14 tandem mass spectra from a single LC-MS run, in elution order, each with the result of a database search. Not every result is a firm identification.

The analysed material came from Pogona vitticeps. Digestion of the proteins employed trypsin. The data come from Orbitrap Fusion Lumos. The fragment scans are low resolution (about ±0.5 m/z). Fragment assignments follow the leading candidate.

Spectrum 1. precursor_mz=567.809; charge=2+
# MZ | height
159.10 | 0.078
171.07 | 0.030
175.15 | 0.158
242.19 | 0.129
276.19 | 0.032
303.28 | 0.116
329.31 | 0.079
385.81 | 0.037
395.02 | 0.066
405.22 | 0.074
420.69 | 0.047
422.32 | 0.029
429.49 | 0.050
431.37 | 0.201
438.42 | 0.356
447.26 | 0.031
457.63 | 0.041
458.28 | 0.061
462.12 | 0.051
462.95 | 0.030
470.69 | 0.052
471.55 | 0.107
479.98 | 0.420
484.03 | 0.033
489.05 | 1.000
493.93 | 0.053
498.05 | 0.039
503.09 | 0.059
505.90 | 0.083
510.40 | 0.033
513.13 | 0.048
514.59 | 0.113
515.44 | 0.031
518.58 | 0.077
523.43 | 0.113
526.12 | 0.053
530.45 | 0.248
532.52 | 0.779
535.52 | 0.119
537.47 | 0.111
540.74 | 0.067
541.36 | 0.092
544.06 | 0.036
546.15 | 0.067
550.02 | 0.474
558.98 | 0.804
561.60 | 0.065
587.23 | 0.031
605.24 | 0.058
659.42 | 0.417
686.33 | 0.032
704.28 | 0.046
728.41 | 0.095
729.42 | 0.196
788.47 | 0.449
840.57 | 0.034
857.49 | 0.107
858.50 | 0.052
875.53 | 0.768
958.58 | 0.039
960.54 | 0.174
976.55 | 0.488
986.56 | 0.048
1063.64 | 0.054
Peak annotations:
m/z 175.15: y1
m/z 303.28: y2
m/z 431.37: y3
m/z 530.45: y4
m/z 659.42: y5
m/z 788.47: y6
m/z 875.53: y7
m/z 438.42: y7++
m/z 976.55: y8
m/z 489.05: y8++
m/z 1063.64: y9
m/z 532.52: y9++
m/z 159.10: b2
m/z 605.24: b6
m/z 704.28: b7
m/z 960.54: b9
m/z 857.49: y7-H2O
m/z 958.58: y8-H2O
m/z 479.98: y8-H2O++
m/z 523.43: y9-H2O++
m/z 242.19: b3-H2O
m/z 329.31: b4-H2O
m/z 458.28: b5-H2O
m/z 587.23: b6-H2O
m/z 686.33: b7-H2O
m/z 558.98: parent-H2O++
First choice: ASTSEEVKKR
Estimated confidence: 99%
Calculated monoisotopic mass: 1133.6041 Da; Protein match: Cofilin-1 (CFL1, A0ABM5F4G7)

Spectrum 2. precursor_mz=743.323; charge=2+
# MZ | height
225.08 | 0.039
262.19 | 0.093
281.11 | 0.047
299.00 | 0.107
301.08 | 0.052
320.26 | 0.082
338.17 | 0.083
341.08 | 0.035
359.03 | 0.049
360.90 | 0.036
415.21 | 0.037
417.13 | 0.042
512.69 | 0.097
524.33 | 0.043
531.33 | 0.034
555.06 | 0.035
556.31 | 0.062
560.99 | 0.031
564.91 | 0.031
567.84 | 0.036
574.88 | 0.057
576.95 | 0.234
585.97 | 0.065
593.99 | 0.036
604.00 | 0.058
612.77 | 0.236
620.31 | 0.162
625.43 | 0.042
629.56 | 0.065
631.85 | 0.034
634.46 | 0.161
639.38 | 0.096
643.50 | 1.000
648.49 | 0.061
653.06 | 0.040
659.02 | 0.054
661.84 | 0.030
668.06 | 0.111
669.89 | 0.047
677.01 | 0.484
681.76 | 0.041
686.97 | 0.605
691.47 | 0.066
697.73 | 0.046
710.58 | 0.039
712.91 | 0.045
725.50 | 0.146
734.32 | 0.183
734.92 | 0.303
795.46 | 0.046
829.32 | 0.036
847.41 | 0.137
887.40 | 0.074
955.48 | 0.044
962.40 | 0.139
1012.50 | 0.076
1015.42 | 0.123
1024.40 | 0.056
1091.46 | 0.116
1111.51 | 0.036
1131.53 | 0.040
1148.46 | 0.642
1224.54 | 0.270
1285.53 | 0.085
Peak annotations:
m/z 262.19: y2
m/z 531.33: y5
m/z 847.41: y7
m/z 962.40: y8
m/z 1091.46: y9
m/z 1148.46: y10
m/z 574.88: y10++
m/z 1285.53: y11
m/z 643.50: y11++
m/z 686.97: y12++
m/z 338.17: b3
m/z 524.33: b5
m/z 639.38: b6
m/z 795.46: b7
m/z 955.48: b8
m/z 1012.50: b9
m/z 1224.54: b11
m/z 612.77: b11++
m/z 677.01: b12++
m/z 829.32: y7-H2O
m/z 1131.53: y10-NH3
m/z 634.46: y11-H2O++
m/z 320.26: b3-H2O or b6++
m/z 734.32: parent-H2O++
First choice: ISHGEDRC[Carbamidomethyl]GPDKD
Estimated confidence: 99%
Calculated monoisotopic mass: 1484.6314 Da; Protein match: Protein S100-A7 (S100A7, A0A6J0V7A6)

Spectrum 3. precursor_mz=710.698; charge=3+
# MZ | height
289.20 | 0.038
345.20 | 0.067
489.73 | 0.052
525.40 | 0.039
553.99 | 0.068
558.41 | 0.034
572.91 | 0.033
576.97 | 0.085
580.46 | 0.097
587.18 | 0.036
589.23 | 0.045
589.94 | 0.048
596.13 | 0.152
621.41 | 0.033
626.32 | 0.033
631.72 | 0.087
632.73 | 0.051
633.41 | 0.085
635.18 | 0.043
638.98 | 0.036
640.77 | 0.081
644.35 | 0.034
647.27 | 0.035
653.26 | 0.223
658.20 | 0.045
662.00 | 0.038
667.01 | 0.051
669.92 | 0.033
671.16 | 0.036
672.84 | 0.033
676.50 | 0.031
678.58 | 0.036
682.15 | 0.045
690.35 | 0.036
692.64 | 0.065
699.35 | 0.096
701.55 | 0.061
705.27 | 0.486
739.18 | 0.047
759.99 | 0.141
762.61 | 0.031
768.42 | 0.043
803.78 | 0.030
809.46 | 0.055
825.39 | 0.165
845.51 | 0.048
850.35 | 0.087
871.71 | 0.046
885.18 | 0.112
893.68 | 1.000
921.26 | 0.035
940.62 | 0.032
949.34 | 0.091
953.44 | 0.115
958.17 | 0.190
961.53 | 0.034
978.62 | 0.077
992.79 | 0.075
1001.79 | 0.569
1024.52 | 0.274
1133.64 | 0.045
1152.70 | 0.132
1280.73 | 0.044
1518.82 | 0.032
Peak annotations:
m/z 289.20: y2
m/z 525.40: y4
m/z 653.26: y5
m/z 768.42: y6
m/z 825.39: y7
m/z 953.44: y8
m/z 1024.52: y9
m/z 1152.70: y10
m/z 576.97: y10++
m/z 1280.73: y11
m/z 640.77: y11++
m/z 1518.82: y13
m/z 759.99: y13++
m/z 809.46: y14++
m/z 893.68: y16++
m/z 596.13: y16+++
m/z 958.17: y17++
m/z 1001.79: y18++
m/z 345.20: b3
m/z 850.35: b8
m/z 489.73: b9++
m/z 553.99: b10++
m/z 589.23: b11++
m/z 682.15: b13++
m/z 631.72: y11-H2O++
m/z 961.53: b9-NH3
m/z 580.46: b11-H2O++
m/z 949.34: y17-H2O++ or y17-NH3++
First choice: KSEPAVTHQKAQGDQHVNR
Estimated confidence: 99%
Calculated monoisotopic mass: 2129.0726 Da; Protein match: Sorbin and SH3 domain-containing protein 2 isoform X1 (SORBS2, A0ABM5GIG9)

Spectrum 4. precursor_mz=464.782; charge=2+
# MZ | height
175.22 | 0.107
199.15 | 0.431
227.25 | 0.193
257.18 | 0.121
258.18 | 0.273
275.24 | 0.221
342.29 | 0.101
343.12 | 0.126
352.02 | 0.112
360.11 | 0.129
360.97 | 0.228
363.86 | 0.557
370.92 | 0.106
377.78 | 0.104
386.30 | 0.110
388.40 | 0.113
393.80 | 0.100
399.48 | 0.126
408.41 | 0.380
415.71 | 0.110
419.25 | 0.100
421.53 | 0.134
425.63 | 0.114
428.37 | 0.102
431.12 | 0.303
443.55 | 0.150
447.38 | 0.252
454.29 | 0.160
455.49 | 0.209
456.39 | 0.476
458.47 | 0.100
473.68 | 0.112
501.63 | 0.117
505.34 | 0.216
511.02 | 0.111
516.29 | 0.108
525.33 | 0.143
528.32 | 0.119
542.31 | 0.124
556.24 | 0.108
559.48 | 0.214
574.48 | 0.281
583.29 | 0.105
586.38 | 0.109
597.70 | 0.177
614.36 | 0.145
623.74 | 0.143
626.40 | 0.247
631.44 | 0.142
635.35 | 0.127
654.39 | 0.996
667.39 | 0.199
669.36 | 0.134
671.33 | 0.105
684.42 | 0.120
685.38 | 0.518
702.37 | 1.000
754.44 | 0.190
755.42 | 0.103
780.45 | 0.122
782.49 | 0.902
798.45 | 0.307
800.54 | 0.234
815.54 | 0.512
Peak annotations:
m/z 275.24: y2
m/z 631.44: y5
m/z 702.37: y6
m/z 815.54: y7
m/z 408.41: y7++
m/z 227.25: b2
m/z 454.29: b4
m/z 525.33: b5
m/z 654.39: b6
m/z 782.49: b7
m/z 257.18: y2-H2O
m/z 258.18: y2-NH3
m/z 614.36: y5-NH3
m/z 684.42: y6-H2O
m/z 199.15: a2
First choice: LLARAEQK
Estimated confidence: 98%
Calculated monoisotopic mass: 927.5502 Da; Protein match: 60S ribosomal protein L7a (RPL7A, A0A6J0TX24)

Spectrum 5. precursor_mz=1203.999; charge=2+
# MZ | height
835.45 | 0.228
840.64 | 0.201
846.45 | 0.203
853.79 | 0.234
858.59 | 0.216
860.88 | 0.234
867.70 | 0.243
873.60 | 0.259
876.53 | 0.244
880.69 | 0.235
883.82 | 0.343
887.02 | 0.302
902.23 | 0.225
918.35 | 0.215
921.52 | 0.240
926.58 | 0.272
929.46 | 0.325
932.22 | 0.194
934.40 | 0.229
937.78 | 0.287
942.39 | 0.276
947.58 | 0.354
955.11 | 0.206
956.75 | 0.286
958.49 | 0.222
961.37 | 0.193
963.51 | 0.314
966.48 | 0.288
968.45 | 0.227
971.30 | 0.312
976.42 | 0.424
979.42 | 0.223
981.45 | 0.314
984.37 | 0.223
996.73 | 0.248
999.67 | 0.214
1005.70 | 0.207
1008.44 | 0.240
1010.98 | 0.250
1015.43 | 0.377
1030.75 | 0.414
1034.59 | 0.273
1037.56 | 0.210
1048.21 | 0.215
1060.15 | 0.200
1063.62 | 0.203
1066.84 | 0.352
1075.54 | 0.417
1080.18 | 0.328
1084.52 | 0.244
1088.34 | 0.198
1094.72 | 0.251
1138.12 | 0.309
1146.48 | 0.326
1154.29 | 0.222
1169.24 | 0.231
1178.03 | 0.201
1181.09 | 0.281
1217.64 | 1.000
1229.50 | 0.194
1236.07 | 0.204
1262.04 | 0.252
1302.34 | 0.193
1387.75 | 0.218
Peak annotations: nothing assigned
First choice: none found

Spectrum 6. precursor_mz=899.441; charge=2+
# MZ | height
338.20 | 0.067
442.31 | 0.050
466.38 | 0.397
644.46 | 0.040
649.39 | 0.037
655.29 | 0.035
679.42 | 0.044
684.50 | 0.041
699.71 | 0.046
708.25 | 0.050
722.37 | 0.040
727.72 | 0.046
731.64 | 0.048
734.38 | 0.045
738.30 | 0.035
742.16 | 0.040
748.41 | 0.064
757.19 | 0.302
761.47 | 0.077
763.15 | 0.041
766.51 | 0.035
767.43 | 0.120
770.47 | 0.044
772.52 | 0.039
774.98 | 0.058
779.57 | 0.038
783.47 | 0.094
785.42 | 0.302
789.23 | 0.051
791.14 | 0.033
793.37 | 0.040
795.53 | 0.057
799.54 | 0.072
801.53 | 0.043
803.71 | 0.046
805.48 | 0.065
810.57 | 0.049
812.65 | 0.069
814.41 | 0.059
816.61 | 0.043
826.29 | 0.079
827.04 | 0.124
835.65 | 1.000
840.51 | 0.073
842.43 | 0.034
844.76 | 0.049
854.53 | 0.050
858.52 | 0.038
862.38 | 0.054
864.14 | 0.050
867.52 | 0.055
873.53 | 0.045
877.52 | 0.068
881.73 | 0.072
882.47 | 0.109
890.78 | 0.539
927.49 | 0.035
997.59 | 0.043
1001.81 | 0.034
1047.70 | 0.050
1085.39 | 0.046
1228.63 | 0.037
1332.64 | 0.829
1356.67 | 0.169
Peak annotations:
m/z 466.38: y3
m/z 840.51: y7
m/z 927.49: y8
m/z 1356.67: y13
m/z 757.19: y14++
m/z 442.31: b4
m/z 1332.64: b14
m/z 722.37: y6-NH3
m/z 783.47: b8-NH3
m/z 854.53: b9-NH3
m/z 890.78: parent-H2O++
First choice: GLDRPSSSASTASDYRK
Estimated confidence: 99%
Calculated monoisotopic mass: 1796.8653 Da; Protein match: Sorbin and SH3 domain-containing protein 2 isoform X1 (SORBS2, A0ABM5GIG9)

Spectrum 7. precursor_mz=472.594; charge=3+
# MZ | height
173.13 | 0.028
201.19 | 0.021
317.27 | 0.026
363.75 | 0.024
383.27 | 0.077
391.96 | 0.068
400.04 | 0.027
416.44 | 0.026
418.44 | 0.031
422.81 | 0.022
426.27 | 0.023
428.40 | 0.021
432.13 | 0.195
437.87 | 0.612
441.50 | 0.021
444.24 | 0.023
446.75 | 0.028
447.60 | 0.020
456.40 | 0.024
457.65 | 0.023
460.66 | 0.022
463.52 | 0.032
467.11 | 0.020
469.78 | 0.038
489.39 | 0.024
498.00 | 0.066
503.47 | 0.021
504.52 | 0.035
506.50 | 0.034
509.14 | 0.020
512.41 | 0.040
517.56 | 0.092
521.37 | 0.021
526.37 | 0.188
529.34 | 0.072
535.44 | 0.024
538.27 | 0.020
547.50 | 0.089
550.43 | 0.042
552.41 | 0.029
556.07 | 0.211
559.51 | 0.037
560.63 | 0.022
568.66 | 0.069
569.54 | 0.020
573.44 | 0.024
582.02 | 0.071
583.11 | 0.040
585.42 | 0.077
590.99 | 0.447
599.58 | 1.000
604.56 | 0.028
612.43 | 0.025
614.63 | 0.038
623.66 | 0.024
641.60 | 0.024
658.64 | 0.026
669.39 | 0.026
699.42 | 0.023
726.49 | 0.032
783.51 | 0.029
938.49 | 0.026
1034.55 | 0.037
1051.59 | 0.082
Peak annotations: nothing assigned
First choice: unknown

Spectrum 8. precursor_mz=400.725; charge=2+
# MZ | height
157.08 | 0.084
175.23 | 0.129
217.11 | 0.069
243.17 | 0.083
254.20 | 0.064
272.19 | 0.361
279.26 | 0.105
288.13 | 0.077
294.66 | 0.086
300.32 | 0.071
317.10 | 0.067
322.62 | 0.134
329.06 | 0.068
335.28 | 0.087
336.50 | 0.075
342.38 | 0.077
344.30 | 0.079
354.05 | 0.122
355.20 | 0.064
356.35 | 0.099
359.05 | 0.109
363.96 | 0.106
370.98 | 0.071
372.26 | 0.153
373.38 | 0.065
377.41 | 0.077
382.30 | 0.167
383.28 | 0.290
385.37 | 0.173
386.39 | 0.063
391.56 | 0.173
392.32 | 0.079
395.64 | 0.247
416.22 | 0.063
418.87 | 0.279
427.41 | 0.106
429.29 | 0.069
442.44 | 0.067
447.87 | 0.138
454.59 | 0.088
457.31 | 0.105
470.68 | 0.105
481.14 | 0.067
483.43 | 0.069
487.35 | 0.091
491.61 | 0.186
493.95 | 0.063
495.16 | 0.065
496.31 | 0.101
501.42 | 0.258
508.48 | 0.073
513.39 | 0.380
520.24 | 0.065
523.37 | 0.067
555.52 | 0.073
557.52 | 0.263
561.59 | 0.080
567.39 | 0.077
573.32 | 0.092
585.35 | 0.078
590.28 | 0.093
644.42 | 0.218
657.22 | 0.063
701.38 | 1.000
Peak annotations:
m/z 175.23: y1
m/z 272.19: y2
m/z 385.37: y3
m/z 513.39: y4
m/z 644.42: y5
m/z 701.38: y6
m/z 157.08: b2
m/z 288.13: b3
m/z 416.22: b4
m/z 254.20: y2-H2O
m/z 496.31: y4-NH3
m/z 386.39: y3 M+1
First choice: VGMQIPR
Estimated confidence: 95%
Calculated monoisotopic mass: 799.4374 Da; Protein match: NADH-ubiquinone oxidoreductase 75 kDa subunit, mitochondrial (NDUFS1, A0ABM5EMY0)

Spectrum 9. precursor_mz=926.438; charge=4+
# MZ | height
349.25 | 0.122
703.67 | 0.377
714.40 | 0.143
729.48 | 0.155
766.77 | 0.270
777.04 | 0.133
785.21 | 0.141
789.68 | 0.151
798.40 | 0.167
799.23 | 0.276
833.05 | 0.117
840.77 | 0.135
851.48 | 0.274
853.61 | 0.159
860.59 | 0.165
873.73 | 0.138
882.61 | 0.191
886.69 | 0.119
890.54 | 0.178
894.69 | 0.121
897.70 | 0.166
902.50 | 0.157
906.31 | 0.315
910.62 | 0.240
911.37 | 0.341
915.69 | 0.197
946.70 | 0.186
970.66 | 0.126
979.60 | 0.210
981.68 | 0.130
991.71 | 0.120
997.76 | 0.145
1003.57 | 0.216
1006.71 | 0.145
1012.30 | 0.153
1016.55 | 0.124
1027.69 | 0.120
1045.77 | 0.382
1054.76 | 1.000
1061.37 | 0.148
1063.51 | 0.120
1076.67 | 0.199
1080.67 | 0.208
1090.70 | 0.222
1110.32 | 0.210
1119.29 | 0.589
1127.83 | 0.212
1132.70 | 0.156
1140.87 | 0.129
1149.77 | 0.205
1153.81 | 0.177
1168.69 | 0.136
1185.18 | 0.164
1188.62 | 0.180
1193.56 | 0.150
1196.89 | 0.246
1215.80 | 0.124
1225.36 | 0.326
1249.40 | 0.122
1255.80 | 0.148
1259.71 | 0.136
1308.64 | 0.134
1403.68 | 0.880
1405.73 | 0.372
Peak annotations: nothing assigned
First choice: no reliable match

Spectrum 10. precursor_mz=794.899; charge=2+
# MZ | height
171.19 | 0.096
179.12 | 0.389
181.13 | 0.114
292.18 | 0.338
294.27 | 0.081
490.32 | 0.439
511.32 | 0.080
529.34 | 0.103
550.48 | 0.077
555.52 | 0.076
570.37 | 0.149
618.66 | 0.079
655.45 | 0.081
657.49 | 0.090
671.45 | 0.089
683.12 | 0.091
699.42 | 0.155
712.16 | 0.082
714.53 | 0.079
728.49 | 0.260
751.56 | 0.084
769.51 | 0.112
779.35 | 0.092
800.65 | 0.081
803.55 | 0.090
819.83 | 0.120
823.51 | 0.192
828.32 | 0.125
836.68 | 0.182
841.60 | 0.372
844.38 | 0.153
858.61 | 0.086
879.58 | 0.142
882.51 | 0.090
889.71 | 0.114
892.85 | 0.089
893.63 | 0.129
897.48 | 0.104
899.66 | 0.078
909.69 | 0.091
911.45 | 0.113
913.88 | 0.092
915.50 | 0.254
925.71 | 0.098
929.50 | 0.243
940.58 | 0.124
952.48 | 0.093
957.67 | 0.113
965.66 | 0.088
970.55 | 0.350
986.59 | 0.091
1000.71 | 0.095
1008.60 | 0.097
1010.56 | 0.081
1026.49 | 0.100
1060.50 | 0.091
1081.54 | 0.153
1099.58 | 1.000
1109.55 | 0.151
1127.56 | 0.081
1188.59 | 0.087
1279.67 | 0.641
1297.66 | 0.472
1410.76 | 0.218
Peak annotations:
m/z 179.12: y1
m/z 292.18: y2
m/z 490.32: y4
m/z 1060.50: y9
m/z 1188.59: y11
m/z 171.19: b2
m/z 529.34: b6
m/z 657.49: b7
m/z 728.49: b8
m/z 841.60: b9
m/z 970.55: b10
m/z 1099.58: b11
m/z 550.48: b11++
m/z 1297.66: b13
m/z 1410.76: b14
m/z 511.32: b6-H2O
m/z 823.51: b9-H2O
m/z 952.48: b10-H2O
m/z 1081.54: b11-H2O
m/z 1279.67: b13-H2O
First choice: AVTEGAKAIEEPTIC[Carbamidomethyl]
Estimated confidence: 99%
Calculated monoisotopic mass: 1587.7814 Da; Protein match: NADH-ubiquinone oxidoreductase 75 kDa subunit, mitochondrial (NDUFS1, A0ABM5EMY0)

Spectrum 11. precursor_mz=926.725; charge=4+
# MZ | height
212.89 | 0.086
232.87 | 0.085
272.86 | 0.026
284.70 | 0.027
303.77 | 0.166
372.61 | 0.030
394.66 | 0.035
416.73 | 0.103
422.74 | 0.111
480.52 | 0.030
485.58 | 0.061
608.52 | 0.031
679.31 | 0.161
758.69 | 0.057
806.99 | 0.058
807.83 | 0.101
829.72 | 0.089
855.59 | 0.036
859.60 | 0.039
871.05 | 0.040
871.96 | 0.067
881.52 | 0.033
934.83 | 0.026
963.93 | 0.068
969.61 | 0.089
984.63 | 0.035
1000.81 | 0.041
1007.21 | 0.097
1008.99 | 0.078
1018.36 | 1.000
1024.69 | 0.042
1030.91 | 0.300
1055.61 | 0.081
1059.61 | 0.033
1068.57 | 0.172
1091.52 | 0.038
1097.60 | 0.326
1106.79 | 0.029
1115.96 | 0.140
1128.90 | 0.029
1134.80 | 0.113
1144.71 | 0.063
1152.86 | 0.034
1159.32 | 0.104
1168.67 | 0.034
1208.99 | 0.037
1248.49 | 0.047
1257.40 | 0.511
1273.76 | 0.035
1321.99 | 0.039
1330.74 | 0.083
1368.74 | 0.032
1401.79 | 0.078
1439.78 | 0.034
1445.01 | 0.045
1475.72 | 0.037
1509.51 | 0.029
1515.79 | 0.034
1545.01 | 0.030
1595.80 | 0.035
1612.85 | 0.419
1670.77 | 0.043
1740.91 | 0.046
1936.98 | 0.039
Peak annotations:
m/z 829.72: y7
m/z 1144.71: y10
m/z 1273.76: y11
m/z 1330.74: y12
m/z 1401.79: y13
m/z 1515.79: y14
m/z 1612.85: y15
m/z 806.99: y15++
m/z 1740.91: y16
m/z 871.05: y16++
m/z 1936.98: y18
m/z 1115.96: y21++
m/z 1208.99: y23++
m/z 1257.40: y24++
m/z 1445.01: y27++
m/z 1509.51: y28++
m/z 1545.01: y29++
m/z 1134.80: y32+++
m/z 1670.77: b16
m/z 1595.80: y15-NH3
m/z 1106.79: y21-H2O++
First choice: AC[Carbamidomethyl]ALSIAESC[Carbamidomethyl]KPGEPVPPVKPNAGEESVANLDKLR
Estimated confidence: 99%
Calculated monoisotopic mass: 3702.8709 Da; Protein match: Succinate dehydrogenase [ubiquinone] flavoprotein subunit, mitochondrial (SDHA, A0A6J0VEE9)

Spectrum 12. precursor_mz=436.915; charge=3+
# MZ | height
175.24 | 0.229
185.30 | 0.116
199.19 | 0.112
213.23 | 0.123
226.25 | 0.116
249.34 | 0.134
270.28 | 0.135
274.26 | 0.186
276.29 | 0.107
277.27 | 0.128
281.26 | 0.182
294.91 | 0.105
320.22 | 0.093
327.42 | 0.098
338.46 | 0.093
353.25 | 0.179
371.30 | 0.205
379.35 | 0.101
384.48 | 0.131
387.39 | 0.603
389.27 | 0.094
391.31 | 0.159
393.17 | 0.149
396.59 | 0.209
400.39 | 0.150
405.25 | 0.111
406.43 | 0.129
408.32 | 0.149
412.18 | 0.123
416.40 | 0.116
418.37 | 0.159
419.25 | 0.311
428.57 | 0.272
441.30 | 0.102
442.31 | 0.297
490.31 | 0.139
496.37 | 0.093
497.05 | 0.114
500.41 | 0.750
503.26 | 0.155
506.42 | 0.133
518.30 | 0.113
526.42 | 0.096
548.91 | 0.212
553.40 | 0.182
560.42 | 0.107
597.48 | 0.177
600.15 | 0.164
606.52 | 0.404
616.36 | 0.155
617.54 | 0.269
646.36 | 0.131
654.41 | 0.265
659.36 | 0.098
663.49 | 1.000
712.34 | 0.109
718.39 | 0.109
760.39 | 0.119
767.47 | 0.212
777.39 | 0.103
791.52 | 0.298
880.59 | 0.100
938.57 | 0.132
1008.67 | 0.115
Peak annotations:
m/z 175.24: y1
m/z 274.26: y2
m/z 938.57: y8
m/z 526.42: y9++
m/z 597.48: y11++
m/z 371.30: b4
m/z 654.41: b7
m/z 419.25: y3-H2O
m/z 353.25: b4-H2O
First choice: DAALIAVAFYVR
Estimated confidence: 50%

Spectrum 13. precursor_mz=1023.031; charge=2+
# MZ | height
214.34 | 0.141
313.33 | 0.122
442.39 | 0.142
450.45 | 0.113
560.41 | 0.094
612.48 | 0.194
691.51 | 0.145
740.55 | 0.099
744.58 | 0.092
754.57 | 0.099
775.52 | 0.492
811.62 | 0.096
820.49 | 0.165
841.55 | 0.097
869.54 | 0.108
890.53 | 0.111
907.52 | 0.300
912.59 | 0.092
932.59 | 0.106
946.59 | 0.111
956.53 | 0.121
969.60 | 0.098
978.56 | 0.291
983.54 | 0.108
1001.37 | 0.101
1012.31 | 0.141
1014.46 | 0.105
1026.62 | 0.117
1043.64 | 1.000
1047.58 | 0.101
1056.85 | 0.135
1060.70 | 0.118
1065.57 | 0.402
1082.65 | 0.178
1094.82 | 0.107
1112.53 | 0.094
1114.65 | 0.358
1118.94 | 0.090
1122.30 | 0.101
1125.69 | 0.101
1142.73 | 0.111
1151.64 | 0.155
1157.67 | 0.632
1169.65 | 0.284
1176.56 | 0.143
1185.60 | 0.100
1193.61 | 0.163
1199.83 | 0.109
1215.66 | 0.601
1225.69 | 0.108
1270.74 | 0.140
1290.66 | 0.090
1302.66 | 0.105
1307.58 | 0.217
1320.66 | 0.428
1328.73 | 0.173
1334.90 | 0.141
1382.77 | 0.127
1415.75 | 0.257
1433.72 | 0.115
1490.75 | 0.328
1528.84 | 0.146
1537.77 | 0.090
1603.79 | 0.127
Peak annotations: nothing assigned
First choice: unknown

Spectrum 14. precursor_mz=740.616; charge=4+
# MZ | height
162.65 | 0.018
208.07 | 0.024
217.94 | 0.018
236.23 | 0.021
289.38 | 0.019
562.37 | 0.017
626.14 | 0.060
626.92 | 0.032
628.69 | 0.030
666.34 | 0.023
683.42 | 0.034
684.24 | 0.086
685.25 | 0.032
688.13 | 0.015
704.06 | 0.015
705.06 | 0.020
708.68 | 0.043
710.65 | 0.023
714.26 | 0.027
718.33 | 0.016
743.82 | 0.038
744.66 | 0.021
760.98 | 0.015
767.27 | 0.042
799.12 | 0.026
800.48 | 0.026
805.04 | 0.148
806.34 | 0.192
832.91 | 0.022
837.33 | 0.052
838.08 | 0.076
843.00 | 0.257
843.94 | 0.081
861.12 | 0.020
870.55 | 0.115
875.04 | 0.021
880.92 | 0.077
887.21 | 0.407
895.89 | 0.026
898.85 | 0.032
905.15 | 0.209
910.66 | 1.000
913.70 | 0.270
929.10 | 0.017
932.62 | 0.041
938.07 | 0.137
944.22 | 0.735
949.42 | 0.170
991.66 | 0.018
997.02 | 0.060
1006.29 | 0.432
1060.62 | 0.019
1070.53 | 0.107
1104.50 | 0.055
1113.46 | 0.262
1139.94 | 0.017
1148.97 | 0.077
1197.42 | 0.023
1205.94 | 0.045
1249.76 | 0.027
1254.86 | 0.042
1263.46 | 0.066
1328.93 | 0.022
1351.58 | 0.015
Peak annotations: nothing assigned
First choice: not identified